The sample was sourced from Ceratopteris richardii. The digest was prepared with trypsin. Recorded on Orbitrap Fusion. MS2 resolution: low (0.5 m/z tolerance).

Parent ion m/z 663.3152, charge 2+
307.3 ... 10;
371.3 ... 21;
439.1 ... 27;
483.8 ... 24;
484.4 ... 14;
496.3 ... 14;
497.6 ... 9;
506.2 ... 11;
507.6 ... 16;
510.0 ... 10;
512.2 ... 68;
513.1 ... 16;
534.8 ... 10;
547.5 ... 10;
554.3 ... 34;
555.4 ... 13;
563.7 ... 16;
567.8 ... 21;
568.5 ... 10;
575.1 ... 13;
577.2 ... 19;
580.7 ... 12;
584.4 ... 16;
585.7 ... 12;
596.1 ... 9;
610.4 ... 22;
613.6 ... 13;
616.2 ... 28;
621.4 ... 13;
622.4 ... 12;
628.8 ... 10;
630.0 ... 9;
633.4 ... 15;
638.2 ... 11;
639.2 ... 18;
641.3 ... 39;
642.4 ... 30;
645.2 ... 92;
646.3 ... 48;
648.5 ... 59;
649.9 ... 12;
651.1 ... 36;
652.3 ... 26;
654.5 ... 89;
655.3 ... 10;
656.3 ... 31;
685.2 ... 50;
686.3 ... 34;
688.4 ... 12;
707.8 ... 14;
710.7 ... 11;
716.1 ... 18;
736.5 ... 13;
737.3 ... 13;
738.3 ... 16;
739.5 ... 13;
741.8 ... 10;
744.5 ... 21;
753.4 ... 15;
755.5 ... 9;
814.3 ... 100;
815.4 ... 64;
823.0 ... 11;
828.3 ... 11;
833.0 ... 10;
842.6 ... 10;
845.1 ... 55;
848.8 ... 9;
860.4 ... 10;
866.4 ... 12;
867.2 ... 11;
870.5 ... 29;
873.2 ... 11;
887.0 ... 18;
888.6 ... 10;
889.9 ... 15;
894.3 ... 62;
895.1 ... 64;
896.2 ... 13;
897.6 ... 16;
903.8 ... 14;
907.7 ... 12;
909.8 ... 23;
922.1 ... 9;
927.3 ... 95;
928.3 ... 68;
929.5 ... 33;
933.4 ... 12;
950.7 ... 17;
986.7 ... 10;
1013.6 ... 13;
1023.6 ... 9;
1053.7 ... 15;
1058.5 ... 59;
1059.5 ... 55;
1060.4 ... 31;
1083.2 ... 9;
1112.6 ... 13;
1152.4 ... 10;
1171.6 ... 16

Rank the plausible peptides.
GPIMLEMDTYR, 0.99

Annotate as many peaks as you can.
  439.1 y3
  554.3 y4
  685.2 y5
  814.3 y6
  927.3 y7
  1058.5 y8
  1171.6 y9
  512.2 b5
  641.3 b6
  654.5 prec-18^2
  513.1 b5 iso1
  555.4 y4 iso1
  815.4 y6 iso1
  928.3 y7 iso1